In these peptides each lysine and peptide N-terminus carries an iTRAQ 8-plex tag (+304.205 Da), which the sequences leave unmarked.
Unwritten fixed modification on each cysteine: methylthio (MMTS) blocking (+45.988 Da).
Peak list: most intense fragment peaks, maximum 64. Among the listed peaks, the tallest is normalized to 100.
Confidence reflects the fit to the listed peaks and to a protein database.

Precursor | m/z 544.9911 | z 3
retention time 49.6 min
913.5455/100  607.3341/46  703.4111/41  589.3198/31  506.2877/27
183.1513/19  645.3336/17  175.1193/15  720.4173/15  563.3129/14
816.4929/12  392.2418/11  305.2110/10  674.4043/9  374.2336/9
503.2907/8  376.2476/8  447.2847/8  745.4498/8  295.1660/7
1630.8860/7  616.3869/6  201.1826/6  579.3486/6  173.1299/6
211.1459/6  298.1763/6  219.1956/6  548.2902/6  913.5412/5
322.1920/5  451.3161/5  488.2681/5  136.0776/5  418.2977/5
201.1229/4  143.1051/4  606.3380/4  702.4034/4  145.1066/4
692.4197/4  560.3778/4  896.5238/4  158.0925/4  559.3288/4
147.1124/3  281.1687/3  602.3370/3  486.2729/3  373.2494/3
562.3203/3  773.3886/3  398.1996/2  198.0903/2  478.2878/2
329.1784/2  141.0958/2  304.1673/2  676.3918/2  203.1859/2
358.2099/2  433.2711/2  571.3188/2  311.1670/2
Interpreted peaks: y1 = 175.1193; y4 = 503.2907; y5 = 616.3869; y6 = 703.4111; y7 = 816.4929; y8 = 913.5455; b1 = 392.2418; b2 = 506.2877; b3 = 607.3341; b4 = 720.4173; y1-NH3 = 158.0925; y3-NH3 = 358.2099; y4-NH3 = 486.2729; y8-NH3 = 896.5238; b2-H2O = 488.2681; b3-H2O = 589.3198; b4-H2O = 702.4034; b6-NH3 = 913.5412; a2 = 478.2878; a3 = 579.3486; a4 = 692.4197; internal IS-CO = 173.1299; internal IS = 201.1229; internal LP = 211.1459; internal PIS = 298.1763; cleaved tag = 305.2110
Match: SNTLPISLQSIR
Certainty: 99%
Modifications: only the fixed ones
Formula: C64[13C]7H125N20[15N]O22
Calculated monoisotopic mass: 1631.9513 Da
Mass error: +0.1 ppm
Explained intensity: 66%
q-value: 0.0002
Protein match: Leucine-rich PPR motif-containing protein, mitochondrial (LRPPRC, P42704)
Residues: 530-541
Taxon: Homo sapiens
Neutral mass: 1631.951 Da
Residues whose order the peaks leave open: Q9-I11

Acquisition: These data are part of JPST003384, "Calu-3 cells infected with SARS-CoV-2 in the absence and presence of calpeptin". The sample was prepared from Homo sapiens. Experimental condition: strain: Calu-3; material: cells. The protein sample was treated with trypsin for digestion. Note that the instrument was TripleTOF 5600.